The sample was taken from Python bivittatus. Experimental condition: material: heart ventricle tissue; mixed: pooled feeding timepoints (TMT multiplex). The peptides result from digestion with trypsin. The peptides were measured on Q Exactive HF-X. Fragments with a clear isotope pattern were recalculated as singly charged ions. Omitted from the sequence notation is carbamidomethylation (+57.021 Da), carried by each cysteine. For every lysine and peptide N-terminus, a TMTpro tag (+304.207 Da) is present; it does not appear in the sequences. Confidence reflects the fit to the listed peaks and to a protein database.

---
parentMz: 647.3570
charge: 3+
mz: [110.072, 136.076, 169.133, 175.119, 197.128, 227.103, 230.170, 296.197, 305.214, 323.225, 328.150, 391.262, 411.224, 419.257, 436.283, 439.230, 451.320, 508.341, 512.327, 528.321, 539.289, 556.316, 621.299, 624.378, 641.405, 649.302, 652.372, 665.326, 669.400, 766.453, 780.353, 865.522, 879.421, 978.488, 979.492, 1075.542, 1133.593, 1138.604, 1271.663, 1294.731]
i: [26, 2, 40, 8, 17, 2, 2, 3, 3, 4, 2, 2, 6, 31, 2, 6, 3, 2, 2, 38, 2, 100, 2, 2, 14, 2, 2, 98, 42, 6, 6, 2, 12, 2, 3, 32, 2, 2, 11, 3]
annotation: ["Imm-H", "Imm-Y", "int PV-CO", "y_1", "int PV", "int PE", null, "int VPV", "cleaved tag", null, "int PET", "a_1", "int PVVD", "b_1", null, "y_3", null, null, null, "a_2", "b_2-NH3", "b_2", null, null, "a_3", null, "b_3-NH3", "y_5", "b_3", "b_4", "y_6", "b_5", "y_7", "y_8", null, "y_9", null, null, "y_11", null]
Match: NHLPVPVVDPETYR, high, 99%
Modifications: only the fixed ones
Error: +0.2 ppm
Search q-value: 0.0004
Organism: Python bivittatus
Order not fixed by the main ion series: P10-E11, T12-Y13